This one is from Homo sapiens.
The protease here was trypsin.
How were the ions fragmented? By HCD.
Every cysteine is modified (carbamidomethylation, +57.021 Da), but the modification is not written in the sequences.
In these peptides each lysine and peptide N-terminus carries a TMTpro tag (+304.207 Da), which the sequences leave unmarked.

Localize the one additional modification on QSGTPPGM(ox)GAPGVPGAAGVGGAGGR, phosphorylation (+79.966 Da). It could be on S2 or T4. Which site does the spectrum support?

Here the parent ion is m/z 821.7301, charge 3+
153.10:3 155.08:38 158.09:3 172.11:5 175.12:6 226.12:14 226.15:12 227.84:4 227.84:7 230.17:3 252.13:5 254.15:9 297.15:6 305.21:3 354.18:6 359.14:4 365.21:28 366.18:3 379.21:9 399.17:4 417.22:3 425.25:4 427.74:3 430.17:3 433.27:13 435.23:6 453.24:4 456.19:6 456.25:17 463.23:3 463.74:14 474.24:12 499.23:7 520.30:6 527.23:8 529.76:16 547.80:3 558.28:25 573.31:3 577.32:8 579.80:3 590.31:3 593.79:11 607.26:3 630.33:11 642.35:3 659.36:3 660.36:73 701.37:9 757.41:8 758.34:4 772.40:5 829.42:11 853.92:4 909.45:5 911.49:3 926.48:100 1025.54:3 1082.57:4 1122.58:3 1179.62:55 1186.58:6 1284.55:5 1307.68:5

Site: T4. Peptide: QSGT(ph)PPGM(ox)GAPGVPGAAGVGGAGGR. Take b2 at 520.30 and b3 at 577.32: this evidence fits T4 and not S2.

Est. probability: 99%
Peak assignments:
926.48: y12
660.36: b4-H3PO4
1179.62: y15
155.08: internal-PG
463.74: y12^2+
226.12: internal-GAP
433.27: b1
474.24: y6
630.33: y8
829.42: y11
254.15: internal-PGV
701.37: y9
757.41: b5-H3PO4
577.32: b3
527.23: internal-PPGM(ox)GA
297.15: internal-PGAA
456.19: internal-PPGM(ox)G
1186.58: b10-H3PO4
354.18: internal-PGAAG
520.30: b2
175.12: y1
1284.55: b10
909.45: y12-NH3
772.40: y10
252.13: internal-PPG
1307.68: y17
758.34: b4
399.17: internal-PPGM(ox)
453.24: internal-PGAAGV
1082.57: y14
359.14: internal-PGM(ox)G
305.21: tag ion
911.49: b7-H3PO4
417.22: y5
590.31: y15^2+
1025.54: y13
573.31: y7
158.09: y1-NH3
430.17: internal-PGM(ox)GA